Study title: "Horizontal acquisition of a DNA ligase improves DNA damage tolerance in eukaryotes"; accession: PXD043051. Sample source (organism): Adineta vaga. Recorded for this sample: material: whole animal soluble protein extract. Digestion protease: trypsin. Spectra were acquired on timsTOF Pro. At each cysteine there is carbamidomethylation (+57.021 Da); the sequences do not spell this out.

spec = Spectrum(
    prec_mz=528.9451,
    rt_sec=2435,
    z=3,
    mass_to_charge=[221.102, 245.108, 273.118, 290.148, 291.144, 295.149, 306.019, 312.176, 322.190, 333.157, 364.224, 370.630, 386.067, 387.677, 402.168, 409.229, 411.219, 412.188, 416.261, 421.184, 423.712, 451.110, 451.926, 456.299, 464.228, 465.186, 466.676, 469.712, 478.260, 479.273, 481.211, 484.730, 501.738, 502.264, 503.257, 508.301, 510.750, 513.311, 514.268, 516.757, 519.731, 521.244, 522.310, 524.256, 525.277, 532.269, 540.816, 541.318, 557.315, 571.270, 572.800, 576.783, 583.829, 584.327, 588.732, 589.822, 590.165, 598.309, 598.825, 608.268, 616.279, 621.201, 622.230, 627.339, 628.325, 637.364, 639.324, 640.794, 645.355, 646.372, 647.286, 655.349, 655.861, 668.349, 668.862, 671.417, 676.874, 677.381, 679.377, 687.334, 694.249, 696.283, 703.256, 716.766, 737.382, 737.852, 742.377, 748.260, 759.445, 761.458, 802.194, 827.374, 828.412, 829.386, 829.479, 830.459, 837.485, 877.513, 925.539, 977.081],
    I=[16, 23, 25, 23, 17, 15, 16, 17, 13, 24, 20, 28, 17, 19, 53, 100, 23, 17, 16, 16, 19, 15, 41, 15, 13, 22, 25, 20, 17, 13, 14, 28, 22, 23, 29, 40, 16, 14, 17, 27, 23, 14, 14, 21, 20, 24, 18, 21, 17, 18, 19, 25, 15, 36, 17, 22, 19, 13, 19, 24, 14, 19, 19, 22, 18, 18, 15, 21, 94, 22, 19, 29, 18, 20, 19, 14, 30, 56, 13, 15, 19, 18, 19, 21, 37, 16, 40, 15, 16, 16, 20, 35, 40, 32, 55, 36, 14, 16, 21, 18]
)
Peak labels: 312.176: y2 | 409.229: y3 | 508.301: y4 | 645.355: y5 | 829.479: y7 | 583.829: y10^2 | 676.874: y11^2 | 742.377: y12^2 | 827.374: b7 | 295.149: y2-NH3 | 628.325: y5-NH3 | 925.539: y8-NH3 | 668.349: y11-NH3^2
Suggested sequence: TMWSHLALHVPHR (possible, 50%); TMWSHIALHVPHR (possible, 50%)
These differ only by I and L, which have the same mass.